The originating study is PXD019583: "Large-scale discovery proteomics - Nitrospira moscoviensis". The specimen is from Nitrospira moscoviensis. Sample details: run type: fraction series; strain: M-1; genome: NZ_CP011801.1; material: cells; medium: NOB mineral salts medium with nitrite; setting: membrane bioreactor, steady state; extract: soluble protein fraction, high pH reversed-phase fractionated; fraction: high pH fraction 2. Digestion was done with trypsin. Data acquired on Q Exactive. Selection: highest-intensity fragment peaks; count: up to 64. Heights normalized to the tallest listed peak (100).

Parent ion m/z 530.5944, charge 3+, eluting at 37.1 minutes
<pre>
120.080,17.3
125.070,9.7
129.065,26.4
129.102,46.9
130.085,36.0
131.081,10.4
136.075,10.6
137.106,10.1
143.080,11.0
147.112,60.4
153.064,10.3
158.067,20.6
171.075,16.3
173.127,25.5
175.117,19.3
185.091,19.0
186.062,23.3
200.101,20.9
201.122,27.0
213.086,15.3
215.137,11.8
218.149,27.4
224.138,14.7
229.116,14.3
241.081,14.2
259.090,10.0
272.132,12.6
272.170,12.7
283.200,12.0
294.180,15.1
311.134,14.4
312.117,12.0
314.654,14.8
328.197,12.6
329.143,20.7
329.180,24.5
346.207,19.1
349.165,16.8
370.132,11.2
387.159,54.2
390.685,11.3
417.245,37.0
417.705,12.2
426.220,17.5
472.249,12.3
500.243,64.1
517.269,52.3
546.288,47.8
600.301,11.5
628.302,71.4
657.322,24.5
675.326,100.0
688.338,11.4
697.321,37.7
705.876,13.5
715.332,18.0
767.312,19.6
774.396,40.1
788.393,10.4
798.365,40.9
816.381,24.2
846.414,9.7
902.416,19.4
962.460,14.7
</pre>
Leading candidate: DRDLQSTVEEAQAK, 99%
Theoretical neutral mass: 1588.7693 Da | Precursor error: -5.0 ppm | Backbone bonds with an ion: 12 of 13 | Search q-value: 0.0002 | Taxon: Nitrospira moscoviensis
Assigned peaks: y1-18 129.10; y1-17 130.09; y1 147.11; int AQ 200.10; y2-17 201.12; y2 218.15; int DL 229.12; int EE-18 241.08; int EE 259.09; b2 272.13; int EAQ-18 311.13; b5^2 314.65; y3-18 328.20; int EAQ 329.14; y3-17 329.18; y3 346.21; b6-18^2 349.17; b3-17 370.13; b3 387.16; y4 417.25; a4 472.25; b4 500.24; y5 546.29; b5 628.30; y6-18 657.32; y6 675.33; b6-18 697.32; b6 715.33; y7 774.40; b7-18 798.37; b7 816.38